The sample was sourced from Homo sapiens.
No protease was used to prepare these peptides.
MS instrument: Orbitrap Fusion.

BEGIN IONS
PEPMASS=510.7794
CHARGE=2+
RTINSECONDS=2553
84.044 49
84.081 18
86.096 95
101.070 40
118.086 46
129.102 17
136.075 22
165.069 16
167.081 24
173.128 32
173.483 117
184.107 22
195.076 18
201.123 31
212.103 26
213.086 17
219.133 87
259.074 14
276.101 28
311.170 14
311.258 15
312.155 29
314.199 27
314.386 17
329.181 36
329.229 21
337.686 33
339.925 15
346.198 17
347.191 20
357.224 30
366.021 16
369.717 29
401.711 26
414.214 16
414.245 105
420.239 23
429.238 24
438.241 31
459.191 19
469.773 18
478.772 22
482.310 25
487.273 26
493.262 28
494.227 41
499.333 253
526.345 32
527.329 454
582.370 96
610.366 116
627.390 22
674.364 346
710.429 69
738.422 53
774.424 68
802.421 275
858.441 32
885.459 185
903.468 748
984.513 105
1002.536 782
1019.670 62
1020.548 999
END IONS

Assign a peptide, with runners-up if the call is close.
{"RSLGIM[+15.9949]QTV": "99%"}

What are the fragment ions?
84.044 (immonium Q-NH3), 86.096 (immonium L/I), 101.070 (immonium Q), 118.086 (y1), 201.123 (y2-H2O), 219.133 (y2), 276.101 (internal M[+15.9949]Q), 329.181 (y3-H2O), 329.229 (a3), 337.686 (b6 2+), 347.191 (y3), 357.224 (b3), 401.711 (b7 2+), 414.245 (b4), 494.227 (y4), 499.333 (a5), 527.329 (b5), 610.366 (b6-CH4SO), 674.364 (b6), 738.422 (b7-CH4SO), 774.424 (a7), 802.421 (b7), 885.459 (b8-H2O), 903.468 (b8), 1020.548 (parent)

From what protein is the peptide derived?
Condensin-2 complex subunit G2 (NCAPG2, Q86XI2), residues 908 to 916.

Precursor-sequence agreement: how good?
Referenced to the computed m/z of 510.7790, the error is +0.9 ppm.

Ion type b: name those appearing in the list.
b3, b4, b5, b6, b7 and b8.